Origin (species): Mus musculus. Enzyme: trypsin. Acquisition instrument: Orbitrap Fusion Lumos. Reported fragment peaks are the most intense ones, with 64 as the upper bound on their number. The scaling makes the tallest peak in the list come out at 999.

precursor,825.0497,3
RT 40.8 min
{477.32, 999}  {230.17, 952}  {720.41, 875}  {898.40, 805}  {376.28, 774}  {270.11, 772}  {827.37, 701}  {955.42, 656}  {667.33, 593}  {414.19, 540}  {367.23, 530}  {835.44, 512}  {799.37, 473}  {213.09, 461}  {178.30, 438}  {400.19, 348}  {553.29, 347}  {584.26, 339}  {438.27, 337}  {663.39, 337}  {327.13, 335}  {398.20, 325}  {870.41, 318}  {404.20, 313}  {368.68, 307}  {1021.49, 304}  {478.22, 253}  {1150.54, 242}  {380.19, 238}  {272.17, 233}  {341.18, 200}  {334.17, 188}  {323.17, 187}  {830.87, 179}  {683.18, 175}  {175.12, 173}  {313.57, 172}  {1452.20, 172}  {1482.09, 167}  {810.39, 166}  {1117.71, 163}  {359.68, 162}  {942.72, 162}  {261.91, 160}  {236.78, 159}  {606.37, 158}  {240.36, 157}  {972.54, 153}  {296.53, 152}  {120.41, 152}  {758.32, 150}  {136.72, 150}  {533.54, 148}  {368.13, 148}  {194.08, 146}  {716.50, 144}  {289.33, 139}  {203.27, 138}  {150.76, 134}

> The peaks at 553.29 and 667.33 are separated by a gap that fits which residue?
Difference 114.04, in line with asparagine (N) (residue mass 114.04).

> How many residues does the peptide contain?
Number of residues: 20.

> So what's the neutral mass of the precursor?
The value is 2472.127 Da, the product of (m/z − 1.00728) and 3.

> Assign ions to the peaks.
- 376.28: y1 +K(tmt)
- 477.32: y2 +T
- 606.37: y3 +E
- 663.39: y4 +G
- 720.41: y5 +G
- 835.44: y6 +N(deam)
- 1021.49: y8 +GE
- 1150.54: y9 +E
- 367.23: b1 +(tmt)-H
- 438.27: b2 +A
- 553.29: b3 +D
- 667.33: b4 +N
- 334.17: b4^2+
- 827.37: b5 +C(cam)
- 414.19: b5^2+
- 898.40: b6 +A
- 955.42: b7 +G
- 478.22: b7^2+
- 584.26: b9^2+ +PD
- 799.37: a5
- 870.41: a6
- 213.09: int(PD)
- 270.11: int(GPD)
- 327.13: int(GPDG)
- 230.17: intact tag

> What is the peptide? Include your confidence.
(tmt)-HADNC(cam)AGPDGVEGEN(deam)GGETK(tmt) [0.99]

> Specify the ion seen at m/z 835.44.
m/z: 835.44 | Ion: y6 | Description: the last 6 residues (NGGETK), charge 1+